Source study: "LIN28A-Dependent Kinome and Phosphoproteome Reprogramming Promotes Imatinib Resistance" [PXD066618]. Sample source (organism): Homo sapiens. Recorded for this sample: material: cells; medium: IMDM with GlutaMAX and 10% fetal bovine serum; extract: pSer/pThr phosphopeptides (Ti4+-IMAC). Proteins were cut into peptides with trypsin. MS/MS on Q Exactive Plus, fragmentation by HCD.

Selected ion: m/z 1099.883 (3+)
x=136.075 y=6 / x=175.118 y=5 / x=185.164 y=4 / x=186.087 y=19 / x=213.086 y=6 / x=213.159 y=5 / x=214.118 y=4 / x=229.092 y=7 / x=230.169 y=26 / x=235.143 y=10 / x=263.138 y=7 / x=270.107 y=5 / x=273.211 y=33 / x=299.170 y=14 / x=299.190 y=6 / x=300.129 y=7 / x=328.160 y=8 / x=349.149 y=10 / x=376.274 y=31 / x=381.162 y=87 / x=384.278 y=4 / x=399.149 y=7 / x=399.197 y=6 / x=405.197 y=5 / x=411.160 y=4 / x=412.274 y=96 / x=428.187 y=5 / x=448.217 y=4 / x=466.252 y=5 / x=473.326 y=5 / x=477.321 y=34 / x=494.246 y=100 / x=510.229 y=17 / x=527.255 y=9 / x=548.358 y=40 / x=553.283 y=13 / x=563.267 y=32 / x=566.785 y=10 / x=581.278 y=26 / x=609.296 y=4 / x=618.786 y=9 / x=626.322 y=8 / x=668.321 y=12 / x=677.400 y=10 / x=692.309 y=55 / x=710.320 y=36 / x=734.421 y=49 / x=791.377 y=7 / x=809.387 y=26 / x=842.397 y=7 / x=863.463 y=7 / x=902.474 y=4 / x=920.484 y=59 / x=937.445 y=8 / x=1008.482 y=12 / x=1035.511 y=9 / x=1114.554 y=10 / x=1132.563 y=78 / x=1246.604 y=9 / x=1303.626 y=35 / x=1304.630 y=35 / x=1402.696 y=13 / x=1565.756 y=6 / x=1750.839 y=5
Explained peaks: 136.075 [Y immonium], 185.164 [VL-CO internal], 186.087 [AN internal], 213.086 [PD internal], 213.159 [VL internal], 214.118 [NV internal], 229.092 [NN internal], 230.169 [cleaved tag], 235.143 [YV-CO internal], 263.138 [YV internal], 270.107 [PDG internal], 299.170 [VQA internal], 300.129 [ANN internal], 328.160 [NNV internal], 349.149 [GQY internal], 376.274 [y(1)], 381.162 [b(1)], 399.149 [PDGE internal], 399.197 [ANNV internal], 428.187 [QANN internal], 448.217 [GQYV internal], 466.252 [a(2)], 477.321 [y(2)], 494.246 [b(2)], 548.358 [y(3)], 553.283 [a(3)], 563.267 [b(3)-H2O], 566.785 [y(9)(2+)], 581.278 [b(3)], 677.400 [y(4)], 692.309 [b(4)-H2O], 710.320 [b(4)], 734.421 [y(5)], 791.377 [b(5)-H2O], 809.387 [b(5)], 863.463 [y(6)], 902.474 [y(7)-H2O], 920.484 [y(7)], 937.445 [b(6)], 1008.482 [b(7)], 1035.511 [y(8)], 1114.554 [y(9)-H2O], 1132.563 [y(9)], 1246.604 [y(10)], 1303.626 [y(11)], 1304.630 [y(11) isotope], 1402.696 [y(12)], 1565.756 [y(13)], 1750.839 [y(15)]
Top hit: [TMT6plex]-C[Trioxidation]ISEVQANNVVLGQYVGNPDGEGEATK[TMT6plex], 90%
Modifications: a TMT 6/10/11-plex tag on the N-terminus, trioxidation on C1 and a TMT 6/10/11-plex tag on K27
Calculated monoisotopic mass: 3296.6236 Da
Matched intensity: 82%
Backbone bonds with an ion: 21 of 26
Protein: Glucose-6-phosphate 1-dehydrogenase (G6PD, P11413)
Protein positions: 294-320
Protein's organism: Homo sapiens
Measured neutral mass: 3296.627 Da
Order not shown by the fragments: N8-L12, G13-Q14